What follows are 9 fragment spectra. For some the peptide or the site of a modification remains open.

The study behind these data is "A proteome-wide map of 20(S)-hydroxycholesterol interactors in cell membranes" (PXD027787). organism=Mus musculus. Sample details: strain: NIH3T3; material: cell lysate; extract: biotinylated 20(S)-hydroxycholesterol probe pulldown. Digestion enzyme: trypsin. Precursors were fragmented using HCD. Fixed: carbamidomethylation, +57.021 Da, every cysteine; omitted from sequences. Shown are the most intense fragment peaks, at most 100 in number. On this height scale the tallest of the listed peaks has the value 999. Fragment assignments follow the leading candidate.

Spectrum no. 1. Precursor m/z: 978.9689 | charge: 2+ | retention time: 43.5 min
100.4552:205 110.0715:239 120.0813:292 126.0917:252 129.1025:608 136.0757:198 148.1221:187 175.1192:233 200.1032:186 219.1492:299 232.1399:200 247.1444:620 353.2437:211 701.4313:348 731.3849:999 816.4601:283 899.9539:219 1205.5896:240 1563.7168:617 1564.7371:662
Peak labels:
175.1192 y1
232.1399 y2
701.4313 y7
816.4601 y8
1205.5896 y12
1563.7168 y15
247.1444 b2
219.1492 a2
120.0813 imm(F)
Interpretation: VFFPTCCASADSGLLVGR (prob. 0.90)
Modifications: only the fixed ones
Formula: C85H133N23O26S2
Precursor mass error: -0.1 ppm
Matched intensity: 44%
Observed mass: 1955.923 Da

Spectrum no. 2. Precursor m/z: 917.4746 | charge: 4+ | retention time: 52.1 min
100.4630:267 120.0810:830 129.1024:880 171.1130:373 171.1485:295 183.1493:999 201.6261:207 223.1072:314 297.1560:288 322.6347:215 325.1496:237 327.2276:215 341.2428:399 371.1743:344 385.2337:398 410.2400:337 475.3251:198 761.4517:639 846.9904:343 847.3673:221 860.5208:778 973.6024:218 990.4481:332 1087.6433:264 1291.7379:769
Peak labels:
475.3251 y4
761.4517 y7
860.5208 y8
973.6024 y9
1087.6433 y10
1291.7379 y12
171.1130 b2
129.1024 y1-H2O
371.1743 internal PIC
120.0810 imm(F)
Interpretation: GLLGNPICSPEYWKPSTFGGDVGFNLVNTASLKK (prob. 0.60)
Observed mass: 3665.869 Da

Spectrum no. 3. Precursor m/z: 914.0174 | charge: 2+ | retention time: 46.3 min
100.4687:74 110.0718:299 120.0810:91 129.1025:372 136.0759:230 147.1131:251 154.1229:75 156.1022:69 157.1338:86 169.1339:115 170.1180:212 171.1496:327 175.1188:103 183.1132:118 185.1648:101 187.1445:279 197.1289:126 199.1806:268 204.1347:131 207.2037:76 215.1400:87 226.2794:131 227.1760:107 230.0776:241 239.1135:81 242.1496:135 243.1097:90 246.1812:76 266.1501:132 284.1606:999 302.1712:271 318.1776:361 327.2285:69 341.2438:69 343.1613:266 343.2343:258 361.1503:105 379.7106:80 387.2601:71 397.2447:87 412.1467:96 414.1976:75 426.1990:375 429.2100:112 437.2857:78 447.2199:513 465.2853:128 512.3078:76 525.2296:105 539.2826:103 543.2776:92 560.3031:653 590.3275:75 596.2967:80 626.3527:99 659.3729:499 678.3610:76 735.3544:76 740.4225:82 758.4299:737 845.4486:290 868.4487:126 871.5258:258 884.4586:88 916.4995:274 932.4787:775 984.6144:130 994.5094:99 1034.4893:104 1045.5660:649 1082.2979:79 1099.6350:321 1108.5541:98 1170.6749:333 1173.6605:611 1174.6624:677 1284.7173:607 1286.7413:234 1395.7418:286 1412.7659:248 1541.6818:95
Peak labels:
147.1131 y1
204.1347 y2
318.1776 y3
447.2199 y4
560.3031 y5
659.3729 y6
871.5258 y8
984.6144 y9
1099.6350 y10
1170.6749 y11
1284.7173 y12
1412.7659 y13
302.1712 b3
129.1025 y1-H2O
429.2100 y4-H2O
543.2776 y5-NH3
1395.7418 y13-NH3
183.1132 b2-H2O
284.1606 b3-H2O
397.2447 b4-H2O
187.1445 internal TI-CO
197.1289 internal TI-H2O
199.1806 internal LI-CO
215.1400 internal TI
227.1760 internal LI
242.1496 internal IQ
243.1097 internal QN
414.1976 internal NADL
Interpretation: LSTIQNADLIVVIENGK (prob. 0.99)
Modifications: none
Formula: C80H139N21O27
Precursor mass error: +2.9 ppm
Matched intensity: 44%
Observed mass: 1826.020 Da

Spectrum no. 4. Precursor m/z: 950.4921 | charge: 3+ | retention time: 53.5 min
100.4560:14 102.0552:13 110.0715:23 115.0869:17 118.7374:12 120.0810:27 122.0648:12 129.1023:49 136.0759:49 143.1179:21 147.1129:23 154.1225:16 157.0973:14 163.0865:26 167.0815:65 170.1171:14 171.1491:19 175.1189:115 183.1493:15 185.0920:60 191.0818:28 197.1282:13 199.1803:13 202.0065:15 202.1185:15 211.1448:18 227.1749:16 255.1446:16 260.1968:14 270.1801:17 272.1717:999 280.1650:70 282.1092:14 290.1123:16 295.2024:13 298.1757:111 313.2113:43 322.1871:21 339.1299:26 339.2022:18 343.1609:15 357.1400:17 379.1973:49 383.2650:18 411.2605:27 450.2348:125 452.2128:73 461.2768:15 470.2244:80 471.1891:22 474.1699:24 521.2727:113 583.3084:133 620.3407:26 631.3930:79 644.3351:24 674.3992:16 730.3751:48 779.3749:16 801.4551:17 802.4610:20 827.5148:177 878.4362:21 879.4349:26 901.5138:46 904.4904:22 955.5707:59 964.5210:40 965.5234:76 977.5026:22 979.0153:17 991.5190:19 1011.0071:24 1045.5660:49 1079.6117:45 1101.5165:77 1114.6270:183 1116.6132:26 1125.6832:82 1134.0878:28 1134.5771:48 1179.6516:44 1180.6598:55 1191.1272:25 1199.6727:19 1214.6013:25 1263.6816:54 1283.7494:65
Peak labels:
175.1189 y1
272.1717 y2
644.3351 y6
904.4904 y8
1114.6270 y10
1134.0878 y20²⁺
357.1400 b4
470.2244 b5
583.3084 b6
730.3751 b7
255.1446 y2-NH3
339.1299 b4-H2O
452.2128 b5-H2O
157.0973 internal PS-CO
167.0815 internal PS-H2O
183.1493 internal PI-CO
185.0920 internal PS
199.1803 internal LL-CO
211.1448 internal PI
227.1749 internal LL
280.1650 internal PSL-H2O
298.1757 internal PSL
411.2605 internal PSLL
461.2768 internal SLLF
120.0810 imm(F)
Interpretation: GDPSLLFVNAGM[+15.9949]NQFKPIFLGTVDPR (prob. 0.90)
Modifications: oxidation on M12
Formula: C130H201N33O37S
Precursor mass error: -1.3 ppm
Matched intensity: 50%
Observed mass: 2848.454 Da

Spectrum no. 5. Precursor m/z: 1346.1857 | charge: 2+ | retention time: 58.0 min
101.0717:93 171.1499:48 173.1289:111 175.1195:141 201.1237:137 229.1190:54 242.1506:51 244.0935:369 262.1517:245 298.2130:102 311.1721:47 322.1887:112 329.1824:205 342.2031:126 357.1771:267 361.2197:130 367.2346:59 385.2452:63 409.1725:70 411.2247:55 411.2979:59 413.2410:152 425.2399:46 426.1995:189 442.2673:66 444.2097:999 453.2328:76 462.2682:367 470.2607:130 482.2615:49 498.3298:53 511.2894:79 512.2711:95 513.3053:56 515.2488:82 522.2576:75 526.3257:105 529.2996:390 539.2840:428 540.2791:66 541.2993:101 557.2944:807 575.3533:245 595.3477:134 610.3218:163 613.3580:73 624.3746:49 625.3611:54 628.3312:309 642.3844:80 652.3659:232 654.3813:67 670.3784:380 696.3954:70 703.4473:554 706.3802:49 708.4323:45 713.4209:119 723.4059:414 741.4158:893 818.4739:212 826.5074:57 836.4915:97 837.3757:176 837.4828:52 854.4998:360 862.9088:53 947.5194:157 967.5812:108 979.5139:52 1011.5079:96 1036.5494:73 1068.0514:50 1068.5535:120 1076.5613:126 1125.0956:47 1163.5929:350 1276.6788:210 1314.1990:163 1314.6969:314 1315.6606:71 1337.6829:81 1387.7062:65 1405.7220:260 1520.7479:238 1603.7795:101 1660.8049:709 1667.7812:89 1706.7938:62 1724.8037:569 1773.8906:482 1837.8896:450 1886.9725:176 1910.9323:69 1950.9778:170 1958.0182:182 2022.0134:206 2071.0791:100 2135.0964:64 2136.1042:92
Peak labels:
175.1195 y1
262.1517 y2
361.2197 y3
462.2682 y4
575.3533 y5
703.4473 y6
818.4739 y7
947.5194 y8
1076.5613 y9
1163.5929 y10
1276.6788 y11
1405.7220 y12
1520.7479 y13
1667.7812 y14
1724.8037 y15
862.9088 y15²⁺
1837.8896 y16
1950.9778 y17
2022.0134 y18
1011.5079 y18²⁺
2135.0964 y19
1068.0514 y19²⁺
201.1237 b2
329.1824 b3
444.2097 b4
557.2944 b5
670.3784 b6
741.4158 b7
854.4998 b8
967.5812 b9
1387.7062 y12-H2O
1603.7795 y14-CH4SO
1660.8049 y15-CH4SO
1706.7938 y15-H2O
1773.8906 y16-CH4SO
1886.9725 y17-CH4SO
1958.0182 y18-CH4SO
979.5139 y18-CH4SO²⁺
311.1721 b3-H2O
426.1995 b4-H2O
539.2840 b5-H2O
652.3659 b6-H2O
723.4059 b7-H2O
836.4915 b8-H2O
173.1289 a2
529.2996 a5
642.3844 a6
713.4209 a7
826.5074 a8
1314.1990 precursor-CH4SO²⁺
1337.6829 precursor-NH3²⁺
229.1190 internal DI
242.1506 internal LQ
244.0935 internal QD
298.2130 internal IIA
342.2031 internal DII
357.1771 internal LQD
411.2979 internal IIAI
413.2410 internal DIIA
470.2607 internal LQDI
101.0717 imm(Q)
1068.5535 y19²⁺ isotope
1314.6969 precursor-CH4SO²⁺ isotope
2136.1042 y19 isotope
Interpretation: SLQDIIAILGM[+15.9949]DELSEEDKLTVSR (prob. 0.99)
Modifications: oxidation on M11
Formula: C114H195N29O43S
Precursor mass error: -4.3 ppm
Matched intensity: 84%
Observed mass: 2690.357 Da

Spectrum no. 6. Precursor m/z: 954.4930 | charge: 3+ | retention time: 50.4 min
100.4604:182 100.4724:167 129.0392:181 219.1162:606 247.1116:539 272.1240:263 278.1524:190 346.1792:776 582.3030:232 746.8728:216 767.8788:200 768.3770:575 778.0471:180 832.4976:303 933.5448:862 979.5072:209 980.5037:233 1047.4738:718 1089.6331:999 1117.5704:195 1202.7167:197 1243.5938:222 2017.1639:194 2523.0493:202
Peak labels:
278.1524 y2
832.4976 y8
933.5448 y9
1089.6331 y11
1202.7167 y12
247.1116 b2
346.1792 b3
1047.4738 b10
1243.5938 b12
219.1162 a2
Interpretation: M[+15.9949]VVASDKDGQPVTAEDLGVTGALTVLMK (prob. 0.90)
Modifications: oxidation on M1
Formula: C122H209N31O43S2
Precursor mass error: +0.3 ppm
Matched intensity: 63%
Observed mass: 2860.457 Da

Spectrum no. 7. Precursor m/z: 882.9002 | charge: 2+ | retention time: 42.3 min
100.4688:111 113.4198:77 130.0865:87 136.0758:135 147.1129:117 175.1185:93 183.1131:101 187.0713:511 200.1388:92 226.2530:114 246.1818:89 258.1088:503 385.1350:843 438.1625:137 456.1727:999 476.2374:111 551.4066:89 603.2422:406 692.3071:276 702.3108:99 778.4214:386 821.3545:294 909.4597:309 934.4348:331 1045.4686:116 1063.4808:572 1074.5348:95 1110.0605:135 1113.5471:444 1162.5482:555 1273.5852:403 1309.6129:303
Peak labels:
147.1129 y1
246.1818 y2
476.2374 y4
692.3071 y6
821.3545 y7
934.4348 y8
1063.4808 y9
1162.5482 y10
1309.6129 y11
385.1350 b4
456.1727 b5
603.2422 b6
702.3108 b7
130.0865 y1-NH3
1045.4686 y9-H2O
438.1625 b5-H2O
187.0713 internal GE
258.1088 internal GEA
Interpretation: [-17.0265]-QSGEAFVELESEDDVK (prob. 0.90)
Modifications: cyclisation to pyroglutamate on the N-terminus
Formula: C75H113N17O32
Precursor mass error: +6.8 ppm
Matched intensity: 71%
Observed mass: 1763.786 Da

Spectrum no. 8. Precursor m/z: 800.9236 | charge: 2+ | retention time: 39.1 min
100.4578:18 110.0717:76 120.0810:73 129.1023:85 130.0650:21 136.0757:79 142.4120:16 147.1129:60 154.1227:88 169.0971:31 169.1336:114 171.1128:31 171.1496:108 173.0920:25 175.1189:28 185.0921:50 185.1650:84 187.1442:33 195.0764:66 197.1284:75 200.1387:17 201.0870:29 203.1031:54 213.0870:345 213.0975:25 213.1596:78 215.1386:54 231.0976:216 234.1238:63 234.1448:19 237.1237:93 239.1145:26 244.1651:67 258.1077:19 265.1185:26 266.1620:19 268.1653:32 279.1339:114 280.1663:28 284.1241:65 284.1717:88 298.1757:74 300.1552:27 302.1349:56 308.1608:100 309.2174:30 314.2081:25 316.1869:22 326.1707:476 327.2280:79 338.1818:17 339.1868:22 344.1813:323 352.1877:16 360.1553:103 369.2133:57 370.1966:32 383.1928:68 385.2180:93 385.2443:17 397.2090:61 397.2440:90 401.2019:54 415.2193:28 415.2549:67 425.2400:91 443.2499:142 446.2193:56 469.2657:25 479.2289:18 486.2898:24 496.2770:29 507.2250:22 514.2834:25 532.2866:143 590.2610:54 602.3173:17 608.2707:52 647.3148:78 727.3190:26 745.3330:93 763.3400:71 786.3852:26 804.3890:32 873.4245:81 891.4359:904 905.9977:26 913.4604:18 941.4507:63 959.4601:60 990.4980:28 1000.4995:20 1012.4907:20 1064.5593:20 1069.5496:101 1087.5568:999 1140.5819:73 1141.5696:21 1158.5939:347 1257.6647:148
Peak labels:
147.1129 y1
284.1717 y2
385.2180 y3
532.2866 y4
647.3148 y5
891.4359 y7
446.2193 y7²⁺
990.4980 y8
1087.5568 y9
1158.5939 y10
1257.6647 y11
231.0976 b2
344.1813 b3
443.2499 b4
514.2834 b5
1069.5496 b10
129.1023 y1-H2O
266.1620 y2-H2O
873.4245 y7-H2O
1140.5819 y10-H2O
1141.5696 y10-NH3
213.0870 b2-H2O
326.1707 b3-H2O
425.2400 b4-H2O
496.2770 b5-H2O
203.1031 a2
316.1869 a3
415.2549 a4
486.2898 a5
169.0971 internal AP
169.1336 internal PV-CO
171.1128 internal VA
185.1650 internal IV-CO
187.1442 internal TI-CO
197.1284 internal PV
213.1596 internal IV
215.1386 internal TI
239.1145 internal TH
268.1653 internal VAP
314.2081 internal TIV
360.1553 internal PFD
385.2443 internal TIVA
507.2250 internal PFDF
608.2707 internal PFDFT
745.3330 internal PFDFTH
110.0717 imm(H)
120.0810 imm(F)
Interpretation: ETIVAPVPFDFTHK (prob. 0.99)
Modifications: none
Formula: C76H113N17O21
Precursor mass error: +1.8 ppm
Matched intensity: 72%
Observed mass: 1599.833 Da

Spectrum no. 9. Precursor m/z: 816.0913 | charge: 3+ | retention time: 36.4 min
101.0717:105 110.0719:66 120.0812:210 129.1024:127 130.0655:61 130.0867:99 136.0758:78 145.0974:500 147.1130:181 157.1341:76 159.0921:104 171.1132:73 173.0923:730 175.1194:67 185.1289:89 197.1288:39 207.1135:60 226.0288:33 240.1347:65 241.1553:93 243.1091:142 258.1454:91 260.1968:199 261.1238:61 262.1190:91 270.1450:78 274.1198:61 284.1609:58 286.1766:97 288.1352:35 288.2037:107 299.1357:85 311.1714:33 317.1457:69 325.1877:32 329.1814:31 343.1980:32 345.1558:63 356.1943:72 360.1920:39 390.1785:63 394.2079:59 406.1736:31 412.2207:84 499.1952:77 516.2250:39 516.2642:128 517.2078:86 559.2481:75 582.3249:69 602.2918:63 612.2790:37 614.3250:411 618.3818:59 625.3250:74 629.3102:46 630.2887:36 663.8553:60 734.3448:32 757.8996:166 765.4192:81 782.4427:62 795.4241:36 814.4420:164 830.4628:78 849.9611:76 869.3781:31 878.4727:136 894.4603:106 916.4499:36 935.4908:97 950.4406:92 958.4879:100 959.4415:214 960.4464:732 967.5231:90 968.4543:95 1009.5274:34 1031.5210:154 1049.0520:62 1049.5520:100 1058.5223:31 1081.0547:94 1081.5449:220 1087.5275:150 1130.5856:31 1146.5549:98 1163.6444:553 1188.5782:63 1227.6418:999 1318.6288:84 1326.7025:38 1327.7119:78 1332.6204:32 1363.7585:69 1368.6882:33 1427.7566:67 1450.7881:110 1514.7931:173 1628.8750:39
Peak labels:
147.1130 y1
260.1968 y2
618.3818 y6
765.4192 y7
894.4603 y8
1031.5210 y9
516.2642 y9²⁺
1130.5856 y10
1227.6418 y11
614.3250 y11²⁺
1326.7025 y12
663.8553 y12²⁺
1427.7566 y13
1514.7931 y14
757.8996 y14²⁺
814.4420 y15²⁺
849.9611 y16²⁺
878.4727 y17²⁺
935.4908 y18²⁺
1081.0547 y21²⁺
173.0923 b2
286.1766 b3
343.1980 b4
129.1024 y1-H2O
130.0867 y1-NH3
830.4628 y8-CH4SO
967.5231 y9-CH4SO
1163.6444 y11-CH4SO
582.3249 y11-CH4SO²⁺
1363.7585 y13-CH4SO
1450.7881 y14-CH4SO
782.4427 y15-CH4SO²⁺
1049.0520 y21-CH4SO²⁺
325.1877 b4-H2O
412.2207 b5-H2O
145.0974 a2
157.1341 internal AI-CO
171.1132 internal IG
185.1289 internal AI
197.1288 internal VP
240.1347 internal IGS-H2O
243.1091 internal NGA
258.1454 internal IGS
262.1190 internal FN
329.1814 internal AIGS
356.1943 internal NGAL
390.1785 internal FNGA
406.1736 internal GSFN
110.0719 imm(H)
120.0812 imm(F)
1049.5520 y21-CH4SO²⁺ isotope
Interpretation: TAIGSFNGALSTVPVHEM[+15.9949]GTTVIK (prob. 0.99)
Modifications: oxidation on M18
Formula: C107H176N28O35S
Precursor mass error: -2.2 ppm
Matched intensity: 64%
Observed mass: 2445.252 Da